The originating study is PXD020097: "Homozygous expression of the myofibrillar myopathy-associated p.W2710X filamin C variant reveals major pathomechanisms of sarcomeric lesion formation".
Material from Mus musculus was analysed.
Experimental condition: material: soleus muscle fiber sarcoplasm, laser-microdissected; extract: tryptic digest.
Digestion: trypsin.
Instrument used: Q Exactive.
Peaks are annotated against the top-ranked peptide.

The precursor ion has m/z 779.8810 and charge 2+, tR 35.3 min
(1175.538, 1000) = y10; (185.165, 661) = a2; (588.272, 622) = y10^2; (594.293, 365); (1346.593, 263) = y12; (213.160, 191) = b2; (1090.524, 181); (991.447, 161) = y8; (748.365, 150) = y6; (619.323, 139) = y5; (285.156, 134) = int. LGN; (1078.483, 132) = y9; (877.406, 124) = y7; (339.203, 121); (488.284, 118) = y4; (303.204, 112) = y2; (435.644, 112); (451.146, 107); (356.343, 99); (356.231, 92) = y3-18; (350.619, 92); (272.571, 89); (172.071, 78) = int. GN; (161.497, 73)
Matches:
  VLGNPSNEEMNAK[+27.9949]K: 85%
  VLGNPSNEEMNAKK[+27.9949]: 5%
The site of the modification is ambiguous.
Modified residues: formylation on K13; Calculated monoisotopic mass: 1557.7457 Da; Error: +1.1 ppm; Intensity explained: 76%; Cleavages seen: 9 of 13; Protein: Myosin light chain 1/3, skeletal muscle isoform (Myl1, P05977); Location: 88-101; Residues the ladder does not order: V1-L2, G3-N4, N11-A12, K13-K14